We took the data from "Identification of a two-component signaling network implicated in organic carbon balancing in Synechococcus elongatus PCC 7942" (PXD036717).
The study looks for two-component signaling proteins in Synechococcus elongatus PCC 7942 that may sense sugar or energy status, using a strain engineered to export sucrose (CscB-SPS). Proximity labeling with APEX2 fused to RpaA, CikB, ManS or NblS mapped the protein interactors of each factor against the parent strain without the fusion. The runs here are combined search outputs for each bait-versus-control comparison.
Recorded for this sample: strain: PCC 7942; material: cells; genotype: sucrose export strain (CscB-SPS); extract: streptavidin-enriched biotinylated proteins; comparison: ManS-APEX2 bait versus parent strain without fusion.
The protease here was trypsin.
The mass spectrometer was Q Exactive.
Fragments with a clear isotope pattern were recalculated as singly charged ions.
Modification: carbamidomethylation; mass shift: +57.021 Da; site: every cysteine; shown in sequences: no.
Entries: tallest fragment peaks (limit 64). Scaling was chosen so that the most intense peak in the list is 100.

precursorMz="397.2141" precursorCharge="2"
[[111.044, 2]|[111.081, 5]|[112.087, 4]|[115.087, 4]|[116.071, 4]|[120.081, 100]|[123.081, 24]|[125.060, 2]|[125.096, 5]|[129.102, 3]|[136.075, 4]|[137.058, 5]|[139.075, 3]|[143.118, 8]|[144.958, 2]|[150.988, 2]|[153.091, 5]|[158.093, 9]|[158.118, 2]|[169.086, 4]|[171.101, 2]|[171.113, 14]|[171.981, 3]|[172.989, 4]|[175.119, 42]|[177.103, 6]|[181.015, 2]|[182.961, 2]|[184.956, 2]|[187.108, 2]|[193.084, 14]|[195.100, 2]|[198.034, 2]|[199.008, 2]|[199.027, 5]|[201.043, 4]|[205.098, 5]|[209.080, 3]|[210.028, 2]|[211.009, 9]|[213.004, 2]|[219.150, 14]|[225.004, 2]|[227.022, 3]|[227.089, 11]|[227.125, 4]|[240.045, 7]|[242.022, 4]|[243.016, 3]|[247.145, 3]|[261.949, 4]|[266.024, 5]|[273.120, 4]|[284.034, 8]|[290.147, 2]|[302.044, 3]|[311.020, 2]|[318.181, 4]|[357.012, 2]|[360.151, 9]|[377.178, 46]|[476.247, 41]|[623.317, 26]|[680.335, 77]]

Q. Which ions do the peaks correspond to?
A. 175.119 [y1+], 290.147 [y2+], 377.178 [y3+], 476.247 [y4+], 623.317 [y5+], 680.335 [y6+], 171.113 [b2+], 318.181 [b3+], 158.093 [y1-NH3+], 273.120 [y2-NH3+], 360.151 [y3-NH3+], 143.118 [a2+], 177.103 [internal GF-CO], 187.108 [internal VS], 205.098 [internal GF], 219.150 [internal FV-CO], 247.145 [internal FV], 112.087 [imm R-NH3], 120.081 [imm F]

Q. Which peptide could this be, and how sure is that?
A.
* LGFVSDR - 99%

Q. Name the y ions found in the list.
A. y1, y2, y3, y4, y5 and y6.

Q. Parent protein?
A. Probable peptidase (Synpcc7942_2053, Q31LI6), residues 234 to 240; it is shared, with other genes numbering 1.